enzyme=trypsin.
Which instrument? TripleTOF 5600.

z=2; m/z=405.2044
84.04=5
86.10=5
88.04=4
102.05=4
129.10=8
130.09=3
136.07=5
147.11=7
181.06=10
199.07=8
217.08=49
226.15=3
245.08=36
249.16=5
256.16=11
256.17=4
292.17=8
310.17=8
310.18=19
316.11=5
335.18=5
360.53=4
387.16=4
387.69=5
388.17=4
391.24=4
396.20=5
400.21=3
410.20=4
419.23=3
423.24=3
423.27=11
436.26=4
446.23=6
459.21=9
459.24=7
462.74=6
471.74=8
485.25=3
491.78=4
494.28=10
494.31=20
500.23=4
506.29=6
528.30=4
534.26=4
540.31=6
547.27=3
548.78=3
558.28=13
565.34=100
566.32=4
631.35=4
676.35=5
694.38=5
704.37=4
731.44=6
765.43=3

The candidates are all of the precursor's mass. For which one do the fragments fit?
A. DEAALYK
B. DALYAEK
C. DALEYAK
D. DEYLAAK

Answer: A

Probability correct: 98%
Peak annotations: y2 (310.18) | y3 (423.27) | y4 (494.31) | y5 (565.34) | y6 (694.38) | b2 (245.08) | b3 (316.11) | b4 (387.16) | b5 (500.23) | y2-H2O (292.17) | a1 (88.04) | a2 (217.08) | precursor-H2O++ (396.20) | imm(E-H2O) (84.04) | imm(L/I) (86.10) | imm(E) (102.05) | imm(Y) (136.07)